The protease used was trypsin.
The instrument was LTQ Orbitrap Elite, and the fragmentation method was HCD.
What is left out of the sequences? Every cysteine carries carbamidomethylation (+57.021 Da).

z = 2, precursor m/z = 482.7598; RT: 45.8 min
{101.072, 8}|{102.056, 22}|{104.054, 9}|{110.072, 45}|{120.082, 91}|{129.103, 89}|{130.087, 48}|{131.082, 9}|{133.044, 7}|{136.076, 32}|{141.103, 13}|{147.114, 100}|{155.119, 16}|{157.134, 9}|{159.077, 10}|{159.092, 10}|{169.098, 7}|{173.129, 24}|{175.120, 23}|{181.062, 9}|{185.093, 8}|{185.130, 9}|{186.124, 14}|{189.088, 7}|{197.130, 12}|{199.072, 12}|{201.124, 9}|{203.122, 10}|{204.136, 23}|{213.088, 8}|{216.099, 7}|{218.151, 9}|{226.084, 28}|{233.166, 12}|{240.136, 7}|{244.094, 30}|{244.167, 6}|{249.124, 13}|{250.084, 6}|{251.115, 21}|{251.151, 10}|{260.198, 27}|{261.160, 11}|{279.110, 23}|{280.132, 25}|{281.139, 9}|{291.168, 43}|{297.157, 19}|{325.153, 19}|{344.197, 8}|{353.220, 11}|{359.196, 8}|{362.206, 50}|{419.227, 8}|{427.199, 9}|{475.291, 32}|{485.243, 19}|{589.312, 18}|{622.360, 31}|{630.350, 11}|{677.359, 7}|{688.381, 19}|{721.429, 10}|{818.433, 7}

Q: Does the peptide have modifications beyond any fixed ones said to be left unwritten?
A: Nope.

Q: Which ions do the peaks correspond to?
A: 102.056 a1 | 120.082 imm F | 129.103 y1-H2O | 130.087 y1-NH3 | 131.082 int AS-CO | 147.114 y1 | 157.134 int IA-CO | 159.077 int AS | 185.130 int IA | 186.124 y2-H2O | 204.136 y2 | 216.099 a2 | 226.084 b2-H2O | 233.166 int FI-CO | 244.094 b2 | 261.160 int FI | 291.168 y3 | 325.153 b3-H2O | 344.197 y4-H2O | 362.206 y4 | 475.291 y5 | 622.360 y6 | 721.429 y7

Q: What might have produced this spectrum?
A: {"ENVFIASGK": "99%"}

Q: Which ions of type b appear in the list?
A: b2.

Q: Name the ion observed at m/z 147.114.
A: m/z 147.114: y1, the last residue (K), charge 1+.